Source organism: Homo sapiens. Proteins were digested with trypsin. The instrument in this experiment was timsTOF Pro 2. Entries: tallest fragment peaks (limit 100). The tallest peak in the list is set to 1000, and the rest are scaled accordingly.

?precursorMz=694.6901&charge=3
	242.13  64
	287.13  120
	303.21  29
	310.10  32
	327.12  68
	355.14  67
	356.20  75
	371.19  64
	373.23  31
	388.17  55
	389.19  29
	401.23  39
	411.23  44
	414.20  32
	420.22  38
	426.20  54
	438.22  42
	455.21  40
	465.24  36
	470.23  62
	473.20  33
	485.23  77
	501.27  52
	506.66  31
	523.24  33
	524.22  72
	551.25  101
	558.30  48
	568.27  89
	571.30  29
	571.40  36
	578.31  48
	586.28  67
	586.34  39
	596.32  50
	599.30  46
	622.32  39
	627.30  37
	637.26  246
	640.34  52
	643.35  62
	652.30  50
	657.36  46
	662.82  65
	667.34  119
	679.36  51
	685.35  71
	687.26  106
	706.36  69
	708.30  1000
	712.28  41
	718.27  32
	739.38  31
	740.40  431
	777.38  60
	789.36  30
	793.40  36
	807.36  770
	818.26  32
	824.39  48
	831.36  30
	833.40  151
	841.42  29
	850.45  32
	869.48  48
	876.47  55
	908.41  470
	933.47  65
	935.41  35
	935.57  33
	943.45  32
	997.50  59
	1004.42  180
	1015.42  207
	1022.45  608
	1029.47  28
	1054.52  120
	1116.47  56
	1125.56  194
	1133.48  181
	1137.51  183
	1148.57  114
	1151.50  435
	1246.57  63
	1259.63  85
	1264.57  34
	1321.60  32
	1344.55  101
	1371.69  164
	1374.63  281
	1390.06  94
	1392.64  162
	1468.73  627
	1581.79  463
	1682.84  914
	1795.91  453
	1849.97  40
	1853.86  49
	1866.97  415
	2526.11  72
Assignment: TNAITLGSAQAGQEPGPGEKR (confidence 0.99)
Calculated monoisotopic mass: 2081.0501 Da | Precursor mass error: -0.8 ppm | Bond coverage: 14 of 20 | Protein match: Ras-related protein Rab-25 (RAB25, P57735) | Position in protein: 187-207 | Protein's organism: Homo sapiens | Neutral mass: 2081.048 Da | Order not fixed by the main ion series: T1-N2, S8-A9, Q13-E14, P17-E19, K20-R21
Interpreted peaks: 303.21: y2, 586.34: y5, 643.35: y6, 740.40: y7, 997.50: y9, 1054.52: y10, 1125.56: y11, 627.30: y12^2, 706.36: y14^2, 1468.73: y15, 1581.79: y16, 1682.84: y17, 1795.91: y18, 1866.97: y19, 287.13: b3, 501.27: b5, 833.40: y17-NH3^2, 1849.97: y19-NH3